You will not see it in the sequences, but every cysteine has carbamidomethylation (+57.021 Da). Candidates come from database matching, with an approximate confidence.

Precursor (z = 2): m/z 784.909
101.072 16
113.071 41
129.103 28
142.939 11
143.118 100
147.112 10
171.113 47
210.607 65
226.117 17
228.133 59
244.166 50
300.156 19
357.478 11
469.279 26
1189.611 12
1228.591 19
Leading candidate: AVGIGEIQCTAPQPK - 90%
Mods: only the fixed ones
Formula: C67H113N19O22S
Calculated mass: 1567.8028 Da
Bond coverage: 6 of 14
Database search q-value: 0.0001
Taxon: Cupriavidus necator
Ion assignments: 101.072 [Imm-Q], 129.103 [y1-H2O+], 143.118 [a2+], 147.112 [y1+], 171.113 [b2+], 226.117 [int. PQ], 228.133 [b3+], 244.166 [y2+], 300.156 [int. IGE], 469.279 [y4+], 1228.591 [y11+]

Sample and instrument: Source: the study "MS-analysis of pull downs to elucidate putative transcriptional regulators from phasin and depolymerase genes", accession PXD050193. Sample species: Cupriavidus necator H16. Recorded for this sample: strain: Re2058/pCB113 (derived from H16); material: promoter pull-down eluate from crude protein extract; medium: mineral salts medium with canola oil and urea; treatment: promoter DNA pull-down. Enzymatic digestion was performed using trypsin. MS used: Q Exactive HF. These are deconvoluted peaks, so an ion of higher charge, the precursor included, can appear at its 1+ m/z.